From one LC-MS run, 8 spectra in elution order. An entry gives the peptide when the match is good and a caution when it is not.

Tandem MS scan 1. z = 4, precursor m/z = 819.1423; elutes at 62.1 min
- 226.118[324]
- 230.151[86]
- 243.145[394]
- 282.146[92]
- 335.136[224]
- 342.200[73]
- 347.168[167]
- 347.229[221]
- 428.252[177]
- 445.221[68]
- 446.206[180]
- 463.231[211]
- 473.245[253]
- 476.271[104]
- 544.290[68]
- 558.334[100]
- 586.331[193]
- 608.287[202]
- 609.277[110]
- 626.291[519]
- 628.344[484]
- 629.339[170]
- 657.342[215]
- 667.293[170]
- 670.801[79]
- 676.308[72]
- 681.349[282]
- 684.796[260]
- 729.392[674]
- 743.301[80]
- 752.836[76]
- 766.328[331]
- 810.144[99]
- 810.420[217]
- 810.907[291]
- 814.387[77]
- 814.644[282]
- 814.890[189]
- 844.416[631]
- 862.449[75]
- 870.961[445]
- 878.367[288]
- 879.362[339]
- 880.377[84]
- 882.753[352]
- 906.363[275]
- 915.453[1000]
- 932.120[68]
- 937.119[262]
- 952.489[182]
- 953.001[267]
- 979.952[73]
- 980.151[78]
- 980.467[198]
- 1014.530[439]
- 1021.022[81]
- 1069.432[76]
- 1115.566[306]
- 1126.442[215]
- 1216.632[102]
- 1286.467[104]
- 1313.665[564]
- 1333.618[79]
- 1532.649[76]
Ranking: {"GYNKYPYC[+57.0215]NAHYPTTKPTTVADTPENLR at M+2": "near certain"}
Calculated mass: 3270.5404 Da
Backbone bonds with an ion: 14 of 27
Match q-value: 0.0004
Fragment ions:
y(5) 628.34
y(6) +T 729.39
y(7) +D 844.42
y(8) +A 915.45
y(9) +V 1014.53
y(10) +T 1115.57
y(11) +T 1216.63
y(12) +P 1313.67
y(12)^2 657.34
y(16)^2 870.96
y(17)^2 +Y 952.49
y(18)^2 +H 1021.02
y(23)^3 882.75
y(24)^3 +Y 937.12
b(3) +GYN 335.14
b(4) +K 463.23
b(5) +Y 626.29
b(11)^2 684.80
b(12)^2 +Y 766.33
b(16)^2 979.95
y(16)-NH3^2 862.45
b(4)-H2O 445.22
b(4)-NH3 446.21
b(5)-H2O 608.29
b(5)-NH3 609.28
precursor-NH3^4 814.39
int. TK 230.15
int. NK 243.15
int. PTTK 428.25
precursor-NH3^4 iso1 814.64
precursor-NH3^4 iso2 814.89

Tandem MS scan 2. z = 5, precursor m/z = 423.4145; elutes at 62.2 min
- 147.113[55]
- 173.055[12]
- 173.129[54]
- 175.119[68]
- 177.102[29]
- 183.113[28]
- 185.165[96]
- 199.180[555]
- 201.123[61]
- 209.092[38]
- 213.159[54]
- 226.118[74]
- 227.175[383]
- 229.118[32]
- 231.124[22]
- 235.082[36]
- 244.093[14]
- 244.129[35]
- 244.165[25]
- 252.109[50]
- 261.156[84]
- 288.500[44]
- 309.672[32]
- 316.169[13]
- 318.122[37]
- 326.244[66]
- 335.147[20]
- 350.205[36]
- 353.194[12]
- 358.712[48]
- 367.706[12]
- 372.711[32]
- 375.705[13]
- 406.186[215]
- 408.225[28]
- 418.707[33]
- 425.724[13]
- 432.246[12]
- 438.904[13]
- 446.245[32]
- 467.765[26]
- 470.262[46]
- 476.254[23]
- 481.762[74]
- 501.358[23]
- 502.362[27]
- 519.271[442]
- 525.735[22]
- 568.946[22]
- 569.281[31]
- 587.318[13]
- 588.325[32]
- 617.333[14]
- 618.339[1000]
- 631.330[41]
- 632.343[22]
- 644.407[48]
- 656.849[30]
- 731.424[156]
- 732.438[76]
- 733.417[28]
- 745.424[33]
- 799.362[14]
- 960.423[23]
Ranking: {"LDKHHIFAVNHFEDFNK at M+2": "very likely"}
Calculated mass: 2110.0385 Da
Backbone bonds with an ion: 11 of 16
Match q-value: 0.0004
Fragment ions:
y(1) +K 147.11
y(2) +N 261.16
y(3) +F 408.23
y(6) +FED 799.36
y(8)^2 +NH 525.74
b(2) +LD 229.12
b(5) +KHH 631.33
b(5)^2 316.17
b(6)^2 +I 372.71
b(7)^2 +F 446.25
b(8)^2 +A 481.76
b(10)^2 +VN 588.33
b(11)^2 +H 656.85
y(2)-NH3 244.13
a(2) 201.12

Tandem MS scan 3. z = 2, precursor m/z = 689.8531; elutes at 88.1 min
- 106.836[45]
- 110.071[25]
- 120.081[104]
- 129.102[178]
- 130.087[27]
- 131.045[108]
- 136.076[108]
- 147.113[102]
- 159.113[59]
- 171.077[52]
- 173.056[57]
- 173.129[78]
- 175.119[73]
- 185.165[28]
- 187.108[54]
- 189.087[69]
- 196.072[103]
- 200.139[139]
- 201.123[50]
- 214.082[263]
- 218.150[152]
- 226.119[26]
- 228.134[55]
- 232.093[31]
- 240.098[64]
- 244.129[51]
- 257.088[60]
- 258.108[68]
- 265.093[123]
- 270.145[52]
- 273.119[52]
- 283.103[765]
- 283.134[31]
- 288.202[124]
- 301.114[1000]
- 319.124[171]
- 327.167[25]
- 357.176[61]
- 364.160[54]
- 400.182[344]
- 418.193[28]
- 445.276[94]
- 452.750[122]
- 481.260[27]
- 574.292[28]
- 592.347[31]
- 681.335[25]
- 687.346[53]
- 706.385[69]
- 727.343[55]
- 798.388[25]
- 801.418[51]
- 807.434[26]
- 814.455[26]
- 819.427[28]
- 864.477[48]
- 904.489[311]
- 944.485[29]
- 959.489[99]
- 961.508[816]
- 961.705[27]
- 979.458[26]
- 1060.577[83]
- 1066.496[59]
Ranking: {"[+43.0058]-STSVGPTNFNIAK": "very likely"}
Calculated mass: 1377.6888 Da
Backbone bonds with an ion: 11 of 12
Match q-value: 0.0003
Fragment ions:
y(1) +K 147.11
y(2) +A 218.15
y(4) +NI 445.28
y(5) +F 592.35
y(6) +N 706.39
y(7) +T 807.43
y(8) +P 904.49
y(8)^2 452.75
y(9) +G 961.51
y(9)^2 481.26
y(10) +V 1060.58
b(1) +[+43.0058]-S 131.05
b(2) +T 232.09
b(3) +S 319.12
b(4) +V 418.19
y(1)-H2O 129.10
y(1)-NH3 130.09
y(2)-H2O 200.14
y(2)-NH3 201.12
y(9)-NH3 944.49
b(2)-H2O 214.08
b(3)-H2O 301.11
b(4)-H2O 400.18
precursor-NH3^2 681.34
int. SV-CO 159.11
int. TS-H2O 171.08
int. SV 187.11
int. TS 189.09
int. SVG-H2O 226.12
int. NI 228.13
int. SVG 244.13
int. PTNFNI 687.35
Imm-F 120.08

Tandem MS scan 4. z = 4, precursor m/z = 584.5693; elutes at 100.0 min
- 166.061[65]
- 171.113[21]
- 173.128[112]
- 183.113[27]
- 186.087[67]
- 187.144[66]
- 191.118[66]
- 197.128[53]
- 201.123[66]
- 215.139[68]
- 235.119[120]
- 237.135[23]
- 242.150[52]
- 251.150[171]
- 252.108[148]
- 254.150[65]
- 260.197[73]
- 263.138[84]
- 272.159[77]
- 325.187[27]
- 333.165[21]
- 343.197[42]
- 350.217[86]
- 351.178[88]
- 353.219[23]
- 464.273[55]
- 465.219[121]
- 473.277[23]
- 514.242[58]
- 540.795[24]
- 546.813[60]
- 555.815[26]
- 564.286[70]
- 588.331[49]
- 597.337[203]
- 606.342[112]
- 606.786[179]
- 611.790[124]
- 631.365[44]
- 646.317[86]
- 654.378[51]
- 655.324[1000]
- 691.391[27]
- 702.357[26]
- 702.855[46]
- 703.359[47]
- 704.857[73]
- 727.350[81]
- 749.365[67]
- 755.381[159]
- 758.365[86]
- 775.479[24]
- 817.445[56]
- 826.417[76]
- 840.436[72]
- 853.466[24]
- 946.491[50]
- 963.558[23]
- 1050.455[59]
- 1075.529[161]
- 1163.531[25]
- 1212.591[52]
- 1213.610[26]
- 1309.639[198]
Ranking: {"LHVKPSISTFTLGQVNVHNPF": "near certain"}
Calculated mass: 2334.2485 Da
Backbone bonds with an ion: 11 of 20
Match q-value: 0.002
Fragment ions:
y(2) +PF 263.14
y(4) +HN 514.24
y(6) +NV 727.35
y(7) +V 826.42
b(2) +LH 251.15
b(3) +V 350.22
b(7) 775.48
b(9) +ST 963.56
b(10)^2 +F 555.82
b(11)^2 +T 606.34
b(13)^2 +LG 691.39
b(9)-H2O^2 473.28
b(10)-H2O^2 546.81
b(11)-H2O^2 597.34
b(16)-NH3^2 853.47
int. TLG-H2O 254.15
int. TLG 272.16
int. NVH 351.18
int. NVHN 465.22

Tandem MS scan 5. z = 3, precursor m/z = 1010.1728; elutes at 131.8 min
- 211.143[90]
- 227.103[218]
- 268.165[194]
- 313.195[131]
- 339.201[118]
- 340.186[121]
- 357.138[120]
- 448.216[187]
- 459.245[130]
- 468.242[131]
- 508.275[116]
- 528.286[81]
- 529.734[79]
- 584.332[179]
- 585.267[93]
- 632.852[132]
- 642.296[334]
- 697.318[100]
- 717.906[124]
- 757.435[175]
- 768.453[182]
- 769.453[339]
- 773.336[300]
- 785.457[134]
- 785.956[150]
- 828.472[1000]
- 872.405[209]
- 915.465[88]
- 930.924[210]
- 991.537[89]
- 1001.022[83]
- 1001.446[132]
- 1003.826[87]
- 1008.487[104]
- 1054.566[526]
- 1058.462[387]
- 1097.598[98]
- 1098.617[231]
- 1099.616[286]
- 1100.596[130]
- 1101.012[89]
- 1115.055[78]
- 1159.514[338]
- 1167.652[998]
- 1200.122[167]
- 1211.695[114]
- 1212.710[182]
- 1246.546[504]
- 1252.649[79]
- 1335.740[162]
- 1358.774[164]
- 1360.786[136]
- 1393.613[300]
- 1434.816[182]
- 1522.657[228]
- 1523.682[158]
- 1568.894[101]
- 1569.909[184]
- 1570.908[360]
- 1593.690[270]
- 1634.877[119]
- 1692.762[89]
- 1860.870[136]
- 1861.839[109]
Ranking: {"LRPSFLAPE[+43.9898]LPAVAEFSTGEVMGHSADR": "very likely"}
Calculated mass: 3027.4760 Da
Backbone bonds with an ion: 16 of 27
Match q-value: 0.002
Fragment ions:
y(4) 448.22
y(5) +H 585.27
y(6) +G 642.30
y(7) +M 773.34
y(8) +V 872.41
y(9) +E 1001.45
y(10) +G 1058.46
y(10)^2 529.73
y(11) +T 1159.51
y(12) +S 1246.55
y(13) +F 1393.61
y(13)^2 697.32
y(14) +E 1522.66
y(15) +A 1593.69
y(16) +V 1692.76
y(18) +PA 1860.87
y(18)^2 930.92
b(7) 785.46
b(9)^2 +PE[+43.9898] 528.29
b(7)-NH3 768.45
int. PAV 268.17
int. PAVA 339.20
int. PAVAE 468.24

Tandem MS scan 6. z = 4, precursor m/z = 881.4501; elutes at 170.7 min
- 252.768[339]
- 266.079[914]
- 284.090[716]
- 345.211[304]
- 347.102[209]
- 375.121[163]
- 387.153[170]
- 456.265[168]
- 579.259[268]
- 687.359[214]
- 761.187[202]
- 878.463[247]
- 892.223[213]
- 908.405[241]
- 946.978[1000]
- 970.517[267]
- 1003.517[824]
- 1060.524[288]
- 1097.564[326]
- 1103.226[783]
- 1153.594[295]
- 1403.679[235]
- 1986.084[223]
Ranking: {"TIEEELKTIC[+57.0215]GEILSLLDDSLIKNSQSEESK at M+1": "toss-up"}
Fragment ions:
y(5) 579.26
y(8) +NSQ 908.41
y(17)^2 946.98
y(18)^2 +L 1003.52
y(29)^3 1103.23
b(12) 1403.68
int. C[+57.0215]GE 347.10

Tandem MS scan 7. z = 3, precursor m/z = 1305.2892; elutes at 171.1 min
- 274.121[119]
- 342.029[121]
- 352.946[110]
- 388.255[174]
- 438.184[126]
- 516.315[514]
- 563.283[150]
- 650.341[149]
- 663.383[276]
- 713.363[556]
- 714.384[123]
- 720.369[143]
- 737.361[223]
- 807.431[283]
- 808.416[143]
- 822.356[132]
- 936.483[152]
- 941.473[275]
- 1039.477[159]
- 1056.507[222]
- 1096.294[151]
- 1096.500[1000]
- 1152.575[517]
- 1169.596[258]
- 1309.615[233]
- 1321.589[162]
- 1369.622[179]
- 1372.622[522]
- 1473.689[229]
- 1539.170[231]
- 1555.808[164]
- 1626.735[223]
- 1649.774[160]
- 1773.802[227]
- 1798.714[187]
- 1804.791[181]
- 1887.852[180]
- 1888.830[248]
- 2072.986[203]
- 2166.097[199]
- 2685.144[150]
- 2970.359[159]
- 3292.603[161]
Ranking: {"GDLTNWQQLLPTLC[+57.0215]QLLDSEDYNVC[+57.0215]EGSFGALQK at M+1": "very likely"}
Calculated mass: 3911.8346 Da
Backbone bonds with an ion: 9 of 33
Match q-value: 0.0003
Fragment ions:
y(3) +LQK 388.26
y(5) +GA 516.32
y(6) +F 663.38
y(8) +GS 807.43
y(9) +E 936.48
y(10) +C[+57.0215] 1096.50
y(12) +NV 1309.62
y(24)^2 1372.62
b(9) 1056.51
b(10) +L 1169.60
b(9)-NH3 1039.48
b(10)-NH3 1152.58
int. LC[+57.0215] 274.12
int. PTLC[+57.0215]QL 713.36

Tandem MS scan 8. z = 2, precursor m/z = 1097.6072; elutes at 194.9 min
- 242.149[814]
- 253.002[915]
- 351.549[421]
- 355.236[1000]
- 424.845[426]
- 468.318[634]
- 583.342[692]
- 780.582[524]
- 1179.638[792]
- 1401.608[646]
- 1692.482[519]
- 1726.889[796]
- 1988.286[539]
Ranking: {"[+57.0215]-AILLDAFTIAGSDEVTFILK": "toss-up"}
Fragment ions:
y(11) 1179.64
y(16) 1726.89
b(2) +[+57.0215]-AI 242.15
b(3) +L 355.24
b(4) +L 468.32
b(5) +D 583.34

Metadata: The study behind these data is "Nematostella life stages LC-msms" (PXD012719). The sample under study is from Nematostella vectensis. Protein digestion was performed with trypsin. Measured on Q Exactive (HCD).